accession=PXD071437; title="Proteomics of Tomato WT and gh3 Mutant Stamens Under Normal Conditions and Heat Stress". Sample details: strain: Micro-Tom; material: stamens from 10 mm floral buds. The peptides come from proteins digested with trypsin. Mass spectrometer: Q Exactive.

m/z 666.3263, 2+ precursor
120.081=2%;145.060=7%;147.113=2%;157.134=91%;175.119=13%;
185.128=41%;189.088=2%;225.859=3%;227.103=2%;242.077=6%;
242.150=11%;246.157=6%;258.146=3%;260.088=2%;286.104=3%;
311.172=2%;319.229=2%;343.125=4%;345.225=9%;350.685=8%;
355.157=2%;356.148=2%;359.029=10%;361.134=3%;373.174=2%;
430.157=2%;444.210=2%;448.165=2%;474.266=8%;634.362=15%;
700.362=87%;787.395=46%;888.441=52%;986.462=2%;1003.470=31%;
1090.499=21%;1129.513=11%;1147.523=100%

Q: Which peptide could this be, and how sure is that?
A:
#1 ALGSDTSPEEVAR | almost certain, 99%

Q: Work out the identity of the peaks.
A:
y1	175.119
y2	246.157
y3	345.225
y4	474.266
y6	700.362
y6++	350.685
y7	787.395
y8	888.441
y9	1003.470
y10	1090.499
y11	1147.523
b2	185.128
b3	242.150
b5	444.210
y11-H2O	1129.513
b4-H2O	311.172
a2	157.134
int GS	145.060
int TS	189.088
int PE	227.103
int GSD-H2O	242.077
int LGS	258.146
int GSD	260.088
int PEE	356.148
int GSDT	361.134
int LGSD	373.174

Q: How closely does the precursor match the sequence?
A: By calculation the m/z is 666.3255, which means an error of +1.2 ppm.